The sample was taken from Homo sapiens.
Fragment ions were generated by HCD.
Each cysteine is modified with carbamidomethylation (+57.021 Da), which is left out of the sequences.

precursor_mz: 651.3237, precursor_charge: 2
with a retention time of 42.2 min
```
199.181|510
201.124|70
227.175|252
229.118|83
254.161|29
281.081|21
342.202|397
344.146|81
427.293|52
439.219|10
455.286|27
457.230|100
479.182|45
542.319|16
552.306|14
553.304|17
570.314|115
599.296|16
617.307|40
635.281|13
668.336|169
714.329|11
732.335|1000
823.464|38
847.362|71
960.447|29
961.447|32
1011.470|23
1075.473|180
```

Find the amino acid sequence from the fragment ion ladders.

Precursor at m/z 651.3237 and 2+, hence neutral mass 1300.633 Da.

In the y series, reading runs from the C-terminus and begins at water plus a proton (19.018):
y2 281.081: +262.063 = possibly D + M(+15.99), or M + M (order not shown)
y4 479.182: +198.101 = possibly P + T (order not shown)
y5 635.281: +156.099 = R
y6 732.335: +97.054 = P
y7 847.362: +115.027 = D
y8 960.447: +113.085 = L/I
y9 1075.473: +115.026 = D
From: last y ion; to: whole peptide (MH+); difference: 226.17 = tentatively L/I + L/I

We read the b series from the N-terminus, starting from a proton (1.007):
b2 227.175: +226.168 = tentatively L/I + L/I
b3 342.202: +115.027 = D
b4 455.286: +113.084 = L/I
b5 570.314: +115.028 = D
b7 823.464: +253.150 = possibly P + R (order not shown)

Putting the steps together: [226.168 Da]DLDPR[198.101 Da][262.063 Da]. This is not a full sequence. I and L are not distinguished.

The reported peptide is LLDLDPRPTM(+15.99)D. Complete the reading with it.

Gap 226.168 -> LL (226.168)
Gap 198.101 -> PT (198.100)
Gap 262.063 -> M(+15.99)D (262.062)
Calculated mass 1300.633 Da; observed 1300.633 Da.

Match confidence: confident
Assignments:
| m/z | ion |
|---|---|
| 732.34 | y6+ |
| 199.18 | a2+ |
| 342.20 | b3+ |
| 227.18 | b2+ |
| 1075.47 | y9+ |
| 668.34 | y6-CH4SO+ |
| 570.31 | b5+ |
| 457.23 | LDLD internal |
| 229.12 | LD internal |
| 344.15 | DLD internal |
| 847.36 | y7+ |
| 201.12 | LD-CO internal |
| 427.29 | a4+ |
| 479.18 | y4+ |
| 823.46 | b7+ |
| 961.45 | y8+ 13C |
| 960.45 | y8+ |
| 254.16 | PR internal |
| 455.29 | b4+ |
| 1011.47 | y9-CH4SO+ |
| 281.08 | y2+ |
| 542.32 | a5+ |
| 599.30 | PRPTM(+15.99) internal |
| 552.31 | b5-H2O+ |
| 635.28 | y5+ |
| 714.33 | y6-H2O+ |